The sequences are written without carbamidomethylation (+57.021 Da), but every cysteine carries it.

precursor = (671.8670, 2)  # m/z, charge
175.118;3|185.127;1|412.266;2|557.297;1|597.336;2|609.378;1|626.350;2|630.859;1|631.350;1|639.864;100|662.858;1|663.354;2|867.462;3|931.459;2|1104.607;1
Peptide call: LAARPQM[+15.9949]PSSLR
Confidence: medium
Close rivals: LAARPQMP[+15.9949]SSLR (very low)
Observed mass: 1341.719 Da
Peak labels for the first candidate: y1 at 175.12; y8 at 931.46; b2 at 185.13; b4 at 412.27; y8-CH4SO at 867.46; precursor-CH4SO^2 at 639.86; precursor-H2O^2 at 662.86; precursor-NH3^2 at 663.35

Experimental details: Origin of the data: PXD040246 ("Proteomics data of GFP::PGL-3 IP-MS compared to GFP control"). In terms of species, the sample is from Caenorhabditis elegans. Sample conditions: material: embryos; treatment: heat stress (26 °C); extract: GFP-Trap immunoprecipitation. enzyme=trypsin. Setup: Orbitrap Exploris 480, HCD.